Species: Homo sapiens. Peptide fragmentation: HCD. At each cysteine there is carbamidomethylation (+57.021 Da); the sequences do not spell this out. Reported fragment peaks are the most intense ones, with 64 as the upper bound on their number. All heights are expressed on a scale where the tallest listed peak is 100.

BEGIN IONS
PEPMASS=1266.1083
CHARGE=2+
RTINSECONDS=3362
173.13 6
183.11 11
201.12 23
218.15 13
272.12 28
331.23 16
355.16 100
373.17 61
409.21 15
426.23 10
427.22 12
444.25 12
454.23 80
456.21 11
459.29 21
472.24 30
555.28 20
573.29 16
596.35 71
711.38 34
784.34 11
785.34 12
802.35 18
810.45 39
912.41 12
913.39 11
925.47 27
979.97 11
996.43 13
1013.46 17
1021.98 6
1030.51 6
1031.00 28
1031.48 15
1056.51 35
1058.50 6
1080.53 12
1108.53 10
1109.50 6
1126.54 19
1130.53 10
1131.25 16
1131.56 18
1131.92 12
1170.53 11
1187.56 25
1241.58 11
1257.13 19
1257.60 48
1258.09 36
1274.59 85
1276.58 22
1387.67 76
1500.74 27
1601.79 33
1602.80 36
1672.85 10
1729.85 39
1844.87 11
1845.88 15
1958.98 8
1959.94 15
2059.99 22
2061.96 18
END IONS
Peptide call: GDVTVTNDGATILSMMDVDHQIAK - confident, 99%
Mods: none
Elemental formula: C105H175N29O39S2
Monoisotopic mass: 2530.2043 Da
Precursor error: -0.9 ppm
Intensity explained: 78%
Cleavages seen: 20 of 23
Neutral mass: 2530.202 Da
Stretches of unproven order: G1-V3, A23-K24
Peak identities:
m/z 201.12: y2-NH3
m/z 218.15: y2
m/z 272.12: b3
m/z 331.23: y3
m/z 355.16: b4-H2O
m/z 373.17: b4
m/z 444.25: a5
m/z 454.23: b5-H2O
m/z 459.29: y4
m/z 472.24: b5
m/z 555.28: b6-H2O
m/z 573.29: b6
m/z 596.35: y5
m/z 711.38: y6
m/z 784.34: b8-H2O
m/z 785.34: b8-NH3
m/z 802.35: b8
m/z 810.45: y7
m/z 912.41: b10-H2O
m/z 913.39: b10-NH3
m/z 925.47: y8
m/z 979.97: y18^2
m/z 1013.46: b11-H2O
m/z 1021.98: y19-NH3^2
m/z 1030.51: y19^2
m/z 1056.51: y9
m/z 1126.54: b12-H2O
m/z 1130.53: y21^2
m/z 1170.53: y10-NH3
m/z 1187.56: y10
m/z 1257.60: precursor-NH3^2
m/z 1274.59: y11
m/z 1387.67: y12
m/z 1500.74: y13
m/z 1601.79: y14
m/z 1602.80: y14 M+1
m/z 1672.85: y15
m/z 1729.85: y16
m/z 1844.87: y17
m/z 1845.88: y17 M+1
m/z 2059.99: y19